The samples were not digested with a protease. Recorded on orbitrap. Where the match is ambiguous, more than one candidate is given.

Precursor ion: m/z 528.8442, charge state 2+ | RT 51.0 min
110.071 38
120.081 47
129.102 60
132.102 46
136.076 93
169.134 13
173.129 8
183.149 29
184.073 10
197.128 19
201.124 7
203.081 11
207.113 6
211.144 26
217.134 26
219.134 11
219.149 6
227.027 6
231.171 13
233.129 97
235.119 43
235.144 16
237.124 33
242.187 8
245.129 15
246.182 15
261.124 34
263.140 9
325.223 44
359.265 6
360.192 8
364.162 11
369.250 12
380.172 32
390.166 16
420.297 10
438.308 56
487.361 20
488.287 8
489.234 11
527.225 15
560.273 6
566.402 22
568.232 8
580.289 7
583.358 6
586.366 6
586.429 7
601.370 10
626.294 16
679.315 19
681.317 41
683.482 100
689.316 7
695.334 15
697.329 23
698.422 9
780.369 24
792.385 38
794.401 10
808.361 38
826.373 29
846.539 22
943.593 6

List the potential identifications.
LPYPVKIKV
P(correct): 99%

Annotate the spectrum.
imm(Y) = 136.08; a2 = 183.15; b2 = 211.14; y2 = 246.18; internal PVK = 325.22; y3 = 359.27; internal YPV = 360.19; internal PVKI = 438.31; y4 = 487.36; internal YPVK = 488.29; internal PVKIK = 566.40; y5 = 586.43; y6 = 683.48; b6 = 698.42; y7 = 846.54; y8 = 943.59

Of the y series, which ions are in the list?
y2, y3, y4, y5, y6, y7 and y8.

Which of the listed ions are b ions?
b2 and b6.